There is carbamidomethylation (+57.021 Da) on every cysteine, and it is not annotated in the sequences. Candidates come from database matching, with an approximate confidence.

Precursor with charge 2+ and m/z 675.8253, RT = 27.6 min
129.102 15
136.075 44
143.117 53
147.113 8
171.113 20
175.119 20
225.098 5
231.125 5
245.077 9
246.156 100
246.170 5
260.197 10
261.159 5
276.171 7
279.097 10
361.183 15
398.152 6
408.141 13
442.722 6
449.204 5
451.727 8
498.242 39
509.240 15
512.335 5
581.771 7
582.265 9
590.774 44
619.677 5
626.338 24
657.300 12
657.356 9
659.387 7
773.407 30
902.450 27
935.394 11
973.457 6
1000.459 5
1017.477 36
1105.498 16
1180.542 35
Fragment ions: Y immonium (136.075) | a2 (143.117) | b2 (171.113) | y1 (175.119) | int(DE) (245.077) | y2 (246.156) | int(FK) (276.171) | int(YD) (279.097) | y3 (361.183) | int(YDE) (408.141) | y7-H2O^2 (442.722) | b4 (449.204) | y7^2 (451.727) | y4 (498.242) | y8^2 (509.240) | y9-H2O^2 (581.771) | y9-NH3^2 (582.265) | y9^2 (590.774) | y5 (626.338) | y6 (773.407) | y7 (902.450) | y8 (1017.477) | b9 (1105.498) | y9 (1180.542)
Call: GIYDEFKHDAR
How sure: 99%
Modifications: none
Monoisotopic mass: 1349.6364 Da
Mass error: -0.3 ppm
Species: Prevotella intermedia
Stretches of unproven order: G1-I2

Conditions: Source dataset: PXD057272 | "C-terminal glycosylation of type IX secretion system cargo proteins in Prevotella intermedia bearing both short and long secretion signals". The origin of the sample is Prevotella intermedia ATCC 25611 = DSM 20706. The sample: strain: ATCC 25611; medium: brain-heart infusion and tryptic soy broth with hemin, vitamin K and cysteine; time: 24 h growth. Digestion enzyme: trypsin. MS used: Orbitrap Fusion Lumos.